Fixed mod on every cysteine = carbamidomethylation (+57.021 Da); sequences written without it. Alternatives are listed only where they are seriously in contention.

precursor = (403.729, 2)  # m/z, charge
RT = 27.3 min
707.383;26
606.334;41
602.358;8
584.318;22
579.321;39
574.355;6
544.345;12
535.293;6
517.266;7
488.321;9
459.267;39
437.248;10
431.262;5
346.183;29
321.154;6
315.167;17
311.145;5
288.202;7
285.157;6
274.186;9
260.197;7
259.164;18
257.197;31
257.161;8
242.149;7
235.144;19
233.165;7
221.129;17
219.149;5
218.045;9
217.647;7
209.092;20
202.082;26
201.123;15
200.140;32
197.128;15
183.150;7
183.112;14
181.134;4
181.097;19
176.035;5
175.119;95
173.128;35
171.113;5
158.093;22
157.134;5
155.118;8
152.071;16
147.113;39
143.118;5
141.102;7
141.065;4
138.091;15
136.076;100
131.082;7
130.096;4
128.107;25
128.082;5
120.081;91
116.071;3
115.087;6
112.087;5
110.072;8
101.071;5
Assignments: 112.087 is immonium R-NH3, 120.081 is immonium F, 158.093 is y1-NH3, 173.128 is a2, 175.119 is y1, 183.112 is b2-H2O, 201.123 is b2, 285.157 is internal-LGN, 346.183 is y3, 459.267 is y4, 606.334 is y5, 707.383 is y6
Peptide call: VTFLGNR - high, 98%
Mods: none; Chemical formula: C36H59N11O10; Calculated monoisotopic mass: 805.4446 Da; Share of listed intensity explained: 37%; Backbone bonds with an ion: 5 of 6; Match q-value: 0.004; Taxon: Mus musculus; Order taken from the database: G5-N6

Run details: Sample: Mus musculus. Proteins were subjected to digestion with trypsin. Measured on Q Exactive HF.